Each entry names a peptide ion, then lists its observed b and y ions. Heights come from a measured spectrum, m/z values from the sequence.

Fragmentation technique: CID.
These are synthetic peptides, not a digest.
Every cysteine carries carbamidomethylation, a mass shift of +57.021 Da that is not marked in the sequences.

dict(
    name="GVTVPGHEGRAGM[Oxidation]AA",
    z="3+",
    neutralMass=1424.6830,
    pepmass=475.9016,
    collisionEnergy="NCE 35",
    productMz=np.array([157.097, 161.092, 258.145, 308.127, 324.677, 325.158, 357.213, 365.149, 389.198, 389.679, 417.709, 436.186, 454.266, 458.209, 486.719, 511.287, 531.278, 535.246, 584.780, 592.287, 633.306, 635.304, 648.346, 649.309, 668.825, 777.389, 778.351, 834.410, 915.410, 972.432, 1061.549, 1069.484]),
    height=np.array([68, 6, 34, 3, 1, 2, 70, 2, 8, 8, 79, 17, 89, 51, 10, 2, 3, 834, 135, 3, 24, 999, 4, 23, 132, 1, 14, 1, 1, 1, 1, 1]),
    assignment=["b(2)", "y(2)", "b(3)", "y(3)", "b(7)(2+)", "y(7)(2+)", "b(4)", "y(4)", "b(8)(2+)", "y(8)(2+)", "b(9)(2+)", "y(5)", "b(5)", "y(9)(2+)", "y(10)(2+)", "b(6)", "b(11)(2+)", "y(11)(2+)", "y(12)(2+)", "y(6)", "b(13)(2+)", "y(13)(2+)", "b(7)", "y(7)", "b(14)(2+)", "b(8)", "y(8)", "b(9)", "y(9)", "y(10)", "b(11)", "y(11)"]
)

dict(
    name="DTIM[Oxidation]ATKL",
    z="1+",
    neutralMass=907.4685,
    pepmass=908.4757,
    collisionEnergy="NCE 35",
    productMz=np.array([260.197, 330.166, 361.245, 432.282, 477.201, 548.238, 579.317, 649.286, 692.401, 777.381, 793.449]),
    height=np.array([18, 110, 117, 239, 418, 611, 434, 999, 128, 510, 906]),
    assignment=["y(2)", "b(3)", "y(3)", "y(4)", "b(4)", "b(5)", "y(5)", "b(6)", "y(6)", "b(7)", "y(7)"]
)

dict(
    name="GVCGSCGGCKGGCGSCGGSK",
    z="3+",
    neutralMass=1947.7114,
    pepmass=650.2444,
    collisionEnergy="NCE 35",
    productMz=np.array([234.145, 291.166, 298.129, 317.128, 326.640, 348.188, 374.149, 406.655, 435.166, 461.181, 463.676, 508.218, 512.194, 527.724, 540.705, 569.215, 595.250, 607.739, 621.212, 636.250, 652.272, 664.761, 678.233, 721.257, 735.255, 744.776, 788.292, 812.303, 816.803, 829.783, 858.294, 869.324, 895.286, 896.818, 901.810, 926.345, 946.352, 1023.380, 1054.440, 1080.402, 1137.423, 1214.471, 1271.493, 1297.454, 1354.475, 1488.545]),
    height=np.array([2, 3, 1, 68, 2, 10, 10, 17, 8, 24, 14, 16, 9, 32, 17, 23, 35, 60, 38, 41, 4, 173, 17, 17, 10, 131, 112, 32, 912, 7, 8, 27, 18, 999, 17, 72, 1, 7, 1, 4, 6, 1, 1, 1, 1, 1]),
    assignment=["y(2)", "y(3)", "y(6)(2+)", "b(3)", "y(7)(2+)", "y(4)", "b(4)", "y(8)(2+)", "y(9)(2+)", "b(5)", "y(10)(2+)", "y(5)", "b(10)(2+)", "y(11)(2+)", "b(11)(2+)", "b(12)(2+)", "y(6)", "y(12)(2+)", "b(6)", "y(13)(2+)", "y(7)", "y(14)(2+)", "b(7)", "b(15)(2+)", "b(8)", "y(15)(2+)", "y(16)(2+)", "y(8)", "y(17)(2+)", "b(17)(2+)", "b(18)(2+)", "y(9)", "b(9)", "y(18)(2+)", "b(19)(2+)", "y(10)", "y(19)(2+)", "b(10)", "y(11)", "b(11)", "b(12)", "y(12)", "y(13)", "b(13)", "b(14)", "y(15)"]
)

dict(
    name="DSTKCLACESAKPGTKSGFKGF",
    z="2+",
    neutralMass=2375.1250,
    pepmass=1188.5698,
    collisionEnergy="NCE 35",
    productMz=np.array([351.203, 432.209, 498.271, 555.293, 577.322, 592.240, 642.325, 656.356, 676.303, 705.324, 770.420, 776.361, 836.412, 867.911, 871.467, 892.954, 911.427, 928.489, 936.391, 939.938, 972.969, 1013.472, 1025.542, 1037.016, 1065.434, 1077.520, 1087.540, 1106.030, 1131.056, 1152.466, 1153.636, 1223.503, 1224.674, 1311.706, 1351.598, 1440.748, 1448.651, 1505.672, 1600.779, 1606.720, 1671.816, 1734.815, 1784.900, 1821.847, 1878.868, 1944.931]),
    height=np.array([9, 3, 2, 23, 7, 37, 64, 3, 14, 19, 32, 52, 5, 17, 17, 9, 1, 31, 43, 9, 68, 69, 999, 71, 82, 391, 50, 104, 579, 40, 159, 126, 102, 157, 518, 47, 19, 16, 112, 30, 120, 76, 50, 17, 11, 47]),
    assignment=["y(3)", "b(4)", "y(4)", "y(5)", "y(11)(2+)", "b(5)", "y(6)", "y(13)(2+)", "b(12)(2+)", "b(6)", "y(7)", "b(7)", "y(16)(2+)", "b(16)(2+)", "y(8)", "y(17)(2+)", "b(17)(2+)", "y(9)", "b(8)", "b(18)(2+)", "y(18)(2+)", "b(19)(2+)", "y(10)", "y(19)(2+)", "b(9)", "b(20)(2+)", "y(20)(2+)", "b(21)(2+)", "y(21)(2+)", "b(10)", "y(11)", "b(11)", "y(12)", "y(13)", "b(12)", "y(14)", "b(13)", "b(14)", "y(15)", "b(15)", "y(16)", "b(16)", "y(17)", "b(17)", "b(18)", "y(18)"]
)

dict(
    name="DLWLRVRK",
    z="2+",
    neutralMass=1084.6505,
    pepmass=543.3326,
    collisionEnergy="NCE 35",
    productMz=np.array([229.118, 303.214, 336.237, 392.229, 402.282, 415.198, 429.277, 470.280, 485.819, 528.282, 558.383, 671.468, 684.383, 783.451, 857.547, 939.552, 970.631]),
    height=np.array([50, 18, 16, 13, 44, 92, 111, 325, 999, 200, 26, 51, 97, 82, 29, 69, 3]),
    assignment=["b(2)", "y(2)", "y(5)(2+)", "b(6)(2+)", "y(3)", "b(3)", "y(6)(2+)", "b(7)(2+)", "y(7)(2+)", "b(4)", "y(4)", "y(5)", "b(5)", "b(6)", "y(6)", "b(7)", "y(7)"]
)

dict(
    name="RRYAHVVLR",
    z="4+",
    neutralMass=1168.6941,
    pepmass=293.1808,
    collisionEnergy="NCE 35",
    productMz=np.array([144.605, 157.108, 159.429, 175.119, 183.108, 194.139, 208.471, 228.794, 232.150, 238.640, 243.674, 261.817, 274.159, 288.203, 312.203, 313.210, 332.535, 338.538, 342.688, 347.722, 387.271, 392.222, 429.253, 441.756, 476.273, 486.340, 498.299, 507.304, 547.310, 684.369]),
    height=np.array([1, 9, 1, 43, 1, 29, 1, 145, 1, 4, 111, 30, 16, 469, 12, 12, 5, 8, 999, 5, 333, 370, 8, 12, 1, 38, 1, 1, 2, 1]),
    assignment=["y(2)(2+)", "b(2)(2+)", "b(3)(3+)", "y(1)", "b(4)(3+)", "y(3)(2+)", "y(5)(3+)", "b(5)(3+)", "y(6)(3+)", "b(3)(2+)", "y(4)(2+)", "b(6)(3+)", "b(4)(2+)", "y(2)", "y(5)(2+)", "b(2)", "b(8)(3+)", "y(8)(3+)", "b(5)(2+)", "y(6)(2+)", "y(3)", "b(6)(2+)", "y(7)(2+)", "b(7)(2+)", "b(3)", "y(4)", "b(8)(2+)", "y(8)(2+)", "b(4)", "b(5)"]
)

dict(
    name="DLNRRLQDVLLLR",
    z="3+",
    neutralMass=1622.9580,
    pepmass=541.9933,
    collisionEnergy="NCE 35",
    productMz=np.array([175.119, 201.147, 229.118, 250.135, 257.689, 288.203, 307.223, 328.185, 343.161, 364.737, 384.727, 401.287, 428.766, 448.757, 485.308, 499.262, 506.270, 514.371, 555.804, 563.359, 612.346, 613.440, 641.409, 655.363, 668.888, 698.431, 725.430, 728.466, 754.973, 768.448, 856.525, 896.506, 969.609, 1011.533, 1110.601, 1223.686]),
    height=np.array([138, 124, 32, 1, 6, 41, 2, 70, 7, 2, 65, 185, 2, 361, 14, 29, 999, 384, 86, 100, 343, 904, 7, 101, 902, 10, 768, 209, 1, 11, 60, 3, 39, 2, 1, 2]),
    assignment=["y(1)", "y(3)(2+)", "b(2)", "b(4)(2+)", "y(4)(2+)", "y(2)", "y(5)(2+)", "b(5)(2+)", "b(3)", "y(6)(2+)", "b(6)(2+)", "y(3)", "y(7)(2+)", "b(7)(2+)", "y(8)(2+)", "b(4)", "b(8)(2+)", "y(4)", "b(9)(2+)", "y(9)(2+)", "b(10)(2+)", "y(5)", "y(10)(2+)", "b(5)", "b(11)(2+)", "y(11)(2+)", "b(12)(2+)", "y(6)", "y(12)(2+)", "b(6)", "y(7)", "b(7)", "y(8)", "b(8)", "b(9)", "b(10)"]
)

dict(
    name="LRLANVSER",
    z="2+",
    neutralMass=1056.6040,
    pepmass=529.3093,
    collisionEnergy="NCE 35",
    productMz=np.array([175.119, 270.192, 284.682, 304.162, 334.216, 338.175, 383.277, 391.194, 442.253, 454.314, 472.767, 490.262, 568.357, 604.305, 667.425, 675.342, 754.457, 788.426, 883.500, 944.527]),
    height=np.array([311, 207, 6, 38, 5, 43, 36, 146, 12, 69, 133, 128, 143, 217, 307, 373, 192, 999, 842, 1]),
    assignment=["y(1)", "b(2)", "b(5)(2+)", "y(2)", "b(6)(2+)", "y(6)(2+)", "b(3)", "y(3)", "b(8)(2+)", "b(4)", "y(8)(2+)", "y(4)", "b(5)", "y(5)", "b(6)", "y(6)", "b(7)", "y(7)", "b(8)", "y(8)"]
)

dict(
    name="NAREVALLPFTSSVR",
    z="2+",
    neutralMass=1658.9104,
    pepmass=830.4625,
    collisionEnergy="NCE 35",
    productMz=np.array([274.187, 342.188, 361.219, 377.714, 397.214, 434.256, 448.251, 471.231, 482.782, 510.298, 549.299, 556.317, 570.299, 595.351, 606.840, 641.337, 650.356, 696.367, 737.922, 743.407, 754.421, 773.441, 793.420, 867.505, 906.504, 964.557, 1019.588, 1090.625, 1111.626, 1189.694, 1212.674, 1299.706, 1318.737, 1386.738, 1485.806]),
    height=np.array([16, 113, 28, 12, 28, 13, 27, 109, 15, 18, 45, 12, 51, 9, 23, 95, 3, 31, 253, 13, 295, 138, 999, 865, 419, 16, 328, 499, 107, 333, 61, 39, 403, 59, 227]),
    assignment=["y(2)", "b(3)", "y(3)", "b(7)(2+)", "y(7)(2+)", "b(8)(2+)", "y(4)", "b(4)", "b(9)(2+)", "y(9)(2+)", "y(5)", "b(10)(2+)", "b(5)", "y(11)(2+)", "b(11)(2+)", "b(6)", "b(12)(2+)", "y(6)", "y(13)(2+)", "b(14)(2+)", "b(7)", "y(14)(2+)", "y(7)", "b(8)", "y(8)", "b(9)", "y(9)", "y(10)", "b(10)", "y(11)", "b(11)", "b(12)", "y(12)", "b(13)", "b(14)"]
)

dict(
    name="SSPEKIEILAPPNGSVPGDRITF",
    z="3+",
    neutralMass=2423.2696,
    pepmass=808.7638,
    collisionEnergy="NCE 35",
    productMz=np.array([265.134, 267.134, 272.124, 326.177, 380.218, 386.198, 401.167, 403.214, 442.740, 452.748, 496.264, 499.282, 529.262, 534.800, 536.319, 581.796, 583.327, 630.323, 631.853, 642.346, 651.346, 678.849, 688.875, 708.367, 714.367, 717.385, 760.901, 770.910, 771.388, 805.420, 810.436, 827.452, 884.472, 887.473, 891.973, 904.489, 948.515, 991.521, 997.556, 1012.562, 1023.037, 1048.542, 1068.594, 1077.084, 1079.579, 1125.610, 1130.103, 1162.585, 1165.646, 1259.638, 1262.699, 1356.691, 1376.742, 1427.728, 1433.763, 1520.796, 1540.812, 1619.864, 1888.965]),
    height=np.array([1, 7, 5, 1, 3, 1, 4, 104, 14, 10, 6, 23, 9, 50, 80, 37, 19, 21, 12, 19, 14, 999, 21, 49, 146, 46, 20, 33, 62, 1, 1, 27, 64, 5, 17, 22, 9, 18, 123, 10, 10, 17, 653, 6, 94, 57, 48, 4, 7, 34, 2, 73, 2, 8, 1, 2, 1, 24, 1]),
    assignment=["b(5)(2+)", "y(2)", "b(3)", "y(5)(2+)", "y(3)", "b(7)(2+)", "b(4)", "y(7)(2+)", "b(8)(2+)", "y(8)(2+)", "y(9)(2+)", "b(9)(2+)", "b(5)", "b(10)(2+)", "y(4)", "y(11)(2+)", "b(11)(2+)", "y(12)(2+)", "b(12)(2+)", "b(6)", "y(5)", "y(13)(2+)", "b(13)(2+)", "y(6)", "y(14)(2+)", "b(14)(2+)", "b(15)(2+)", "y(15)(2+)", "b(7)", "y(7)", "b(16)(2+)", "y(16)(2+)", "b(8)", "b(18)(2+)", "y(17)(2+)", "y(8)", "y(18)(2+)", "y(9)", "b(9)", "y(19)(2+)", "b(20)(2+)", "y(10)", "b(10)", "y(20)(2+)", "b(21)(2+)", "y(21)(2+)", "b(22)(2+)", "y(11)", "b(11)", "y(12)", "b(12)", "y(13)", "b(13)", "y(14)", "b(14)", "b(15)", "y(15)", "b(16)", "b(19)"]
)

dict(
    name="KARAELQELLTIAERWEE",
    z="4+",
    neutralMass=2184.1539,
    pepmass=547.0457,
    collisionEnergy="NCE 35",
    productMz=np.array([186.112, 200.139, 214.142, 277.103, 310.145, 335.206, 347.201, 356.240, 374.667, 384.896, 399.235, 410.185, 418.579, 427.278, 456.273, 463.182, 466.727, 479.952, 517.251, 520.298, 522.966, 556.320, 575.000, 576.840, 619.283, 627.364, 637.027, 662.681, 669.404, 683.906, 686.360, 719.425, 748.326, 783.946, 797.463, 815.428, 819.363, 861.997, 932.447, 955.036, 993.518, 1033.495, 1039.589, 1146.579, 1152.674]),
    height=np.array([5, 6, 4, 72, 8, 5, 16, 12, 39, 19, 13, 298, 135, 19, 193, 137, 227, 584, 157, 162, 119, 1, 647, 258, 188, 999, 608, 30, 8, 797, 46, 226, 378, 43, 12, 11, 452, 194, 57, 78, 15, 14, 1, 1, 1]),
    assignment=["b(5)(3+)", "b(2)", "b(4)(2+)", "y(2)", "y(4)(2+)", "b(6)(2+)", "b(9)(3+)", "b(3)", "y(5)(2+)", "b(10)(3+)", "b(7)(2+)", "y(6)(2+)", "b(11)(3+)", "b(4)", "b(12)(3+)", "y(3)", "y(7)(2+)", "b(13)(3+)", "y(8)(2+)", "b(9)(2+)", "b(14)(3+)", "b(5)", "b(15)(3+)", "b(10)(2+)", "y(4)", "b(11)(2+)", "b(16)(3+)", "y(16)(3+)", "b(6)", "b(12)(2+)", "y(17)(3+)", "b(13)(2+)", "y(5)", "b(14)(2+)", "b(7)", "y(13)(2+)", "y(6)", "b(15)(2+)", "y(7)", "b(16)(2+)", "y(16)(2+)", "y(8)", "b(9)", "y(9)", "b(10)"]
)

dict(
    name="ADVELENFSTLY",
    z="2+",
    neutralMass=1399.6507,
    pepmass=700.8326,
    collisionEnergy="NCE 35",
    productMz=np.array([286.140, 295.165, 396.213, 415.182, 483.245, 528.266, 630.313, 657.309, 744.356, 771.352, 873.399, 918.420, 986.483, 1005.452, 1106.500, 1115.526, 1214.594, 1219.584]),
    height=np.array([45, 70, 40, 130, 212, 209, 260, 999, 710, 186, 322, 379, 190, 36, 178, 74, 6, 413]),
    assignment=["b(3)", "y(2)", "y(3)", "b(4)", "y(4)", "b(5)", "y(5)", "b(6)", "y(6)", "b(7)", "y(7)", "b(8)", "y(8)", "b(9)", "b(10)", "y(9)", "y(10)", "b(11)"]
)